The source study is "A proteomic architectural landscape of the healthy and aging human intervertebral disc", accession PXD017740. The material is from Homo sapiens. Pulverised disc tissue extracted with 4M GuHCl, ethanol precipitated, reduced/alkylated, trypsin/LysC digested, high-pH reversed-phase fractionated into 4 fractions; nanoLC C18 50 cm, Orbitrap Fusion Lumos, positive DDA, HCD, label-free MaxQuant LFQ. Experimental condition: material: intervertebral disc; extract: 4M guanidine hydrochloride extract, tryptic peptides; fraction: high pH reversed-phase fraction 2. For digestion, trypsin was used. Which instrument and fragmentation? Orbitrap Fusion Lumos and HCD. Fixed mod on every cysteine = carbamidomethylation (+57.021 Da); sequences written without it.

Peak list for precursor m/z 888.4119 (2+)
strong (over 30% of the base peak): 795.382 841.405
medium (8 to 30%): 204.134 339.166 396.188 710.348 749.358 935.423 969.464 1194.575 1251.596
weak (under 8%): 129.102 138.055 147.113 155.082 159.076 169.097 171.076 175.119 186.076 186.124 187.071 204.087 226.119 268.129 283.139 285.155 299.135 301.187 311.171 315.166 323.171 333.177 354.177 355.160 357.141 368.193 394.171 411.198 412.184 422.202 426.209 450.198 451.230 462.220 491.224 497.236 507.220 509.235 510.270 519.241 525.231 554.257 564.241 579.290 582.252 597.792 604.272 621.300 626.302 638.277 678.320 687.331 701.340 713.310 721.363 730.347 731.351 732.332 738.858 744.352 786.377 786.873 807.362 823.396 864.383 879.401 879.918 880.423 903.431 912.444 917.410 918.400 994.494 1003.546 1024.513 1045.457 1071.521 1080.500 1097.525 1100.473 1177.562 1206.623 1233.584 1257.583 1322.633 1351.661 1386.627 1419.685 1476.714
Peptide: GEP(ox)GPAGPQGAPGPAGEEGK
Confidence: fairly confident, 90%
Lower-ranked matches: none close
Calculated monoisotopic mass: 1774.8122 Da | Mass error: -1.7 ppm | Bonds covered: 17 of 19 | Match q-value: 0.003 | Protein: Collagen alpha-1(II) chain (COL2A1, P02458) | Position in protein: 471-490 | Taxon: Homo sapiens | Precursor neutral mass: 1774.809 Da | Order not fixed by the main ion series: G1-E2, P14-A15
What each peak is: 147.113 (y1); 204.134 (y2); 333.177 (y3); 462.220 (y4); 519.241 (y5); 687.331 (y7); 744.352 (y8); 841.405 (y9); 912.444 (y10); 969.464 (y11); 1097.525 (y12); 1194.575 (y13); 597.792 (y13++); 1251.596 (y14); 626.302 (y14++); 1322.633 (y15); 1419.685 (y16); 710.348 (y16++); 1476.714 (y17); 738.858 (y17++); 795.382 (y18++); 187.071 (b2); 357.141 (b4); 525.231 (b6); 582.252 (b7); 807.362 (b9); 864.383 (b10); 935.423 (b11); 1257.583 (b15); 129.102 (y1-H2O); 186.124 (y2-H2O); 315.166 (y3-H2O); 823.396 (y9-H2O); 1080.500 (y12-NH3); 1233.584 (y14-H2O); 701.340 (y16-H2O++); 730.347 (y17-NH3++); 786.377 (y18-H2O++); 786.873 (y18-NH3++); 507.220 (b6-H2O); 564.241 (b7-H2O); 917.410 (b11-H2O); 918.400 (b11-NH3); 159.076 (a2); 497.236 (a6); 554.257 (a7); 879.401 (p-H2O++); 155.082 (GP internal); 169.097 (PA internal); 171.076 (P(ox)G internal); 226.119 (PQ internal); 268.129 (P(ox)GP internal); 283.139 (GPQ internal); 323.171 (PAGP internal); 339.166 (P(ox)GPA internal); 354.177 (AGPQ internal); 355.160 (PAGE internal); 396.188 (P(ox)GPAG internal); 451.230 (PAGPQ internal); 509.235 (PGPAGE internal)